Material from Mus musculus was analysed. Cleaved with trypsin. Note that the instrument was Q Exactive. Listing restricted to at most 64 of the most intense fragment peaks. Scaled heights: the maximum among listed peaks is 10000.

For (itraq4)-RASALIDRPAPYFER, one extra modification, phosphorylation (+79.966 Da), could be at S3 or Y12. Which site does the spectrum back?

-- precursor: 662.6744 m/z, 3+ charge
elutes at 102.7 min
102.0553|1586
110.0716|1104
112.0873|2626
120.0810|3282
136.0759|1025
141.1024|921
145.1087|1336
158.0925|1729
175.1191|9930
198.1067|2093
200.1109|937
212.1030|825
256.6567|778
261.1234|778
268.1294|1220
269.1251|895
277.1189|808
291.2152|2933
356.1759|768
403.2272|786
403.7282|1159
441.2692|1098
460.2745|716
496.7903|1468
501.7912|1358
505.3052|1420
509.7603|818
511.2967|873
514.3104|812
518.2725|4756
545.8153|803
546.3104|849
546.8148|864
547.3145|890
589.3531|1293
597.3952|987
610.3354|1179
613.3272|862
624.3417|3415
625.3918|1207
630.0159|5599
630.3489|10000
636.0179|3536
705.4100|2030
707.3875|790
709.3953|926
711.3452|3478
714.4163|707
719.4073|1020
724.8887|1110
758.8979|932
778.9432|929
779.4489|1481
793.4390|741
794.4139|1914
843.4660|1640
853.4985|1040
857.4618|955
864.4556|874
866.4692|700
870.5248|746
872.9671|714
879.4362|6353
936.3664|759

S3, not Y12, is consistent with y8^2 at 518.2725, y5 at 711.3452 and y7 at 879.4362. It sits on S3: (itraq4)-RAS(ph)ALIDRPAPYFER.

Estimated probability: 0.99
Peaks accounted for:
  630.35 p-98^3 isotope
  175.12 y1
  879.44 y7
  630.02 p-98^3
  518.27 y8^2
  711.35 y5
  120.08 imm(F)
  112.09 imm(R-17)
  794.41 y14-98^2
  158.09 y1-17
  102.06 imm(E)
  505.31 b8-98^2
  145.11 intact tag
  589.35 b10-98^2
  625.39 b5-98
  441.27 b3-98
  853.50 b7-98
  136.08 imm(Y)
  719.41 b12-98^2
  857.46 b14-98^2
  758.90 y13-98^2
  509.76 y8-17^2
  277.12 FE internal
  261.12 b3-18^2
  256.66 b4-98^2
  356.18 y5^2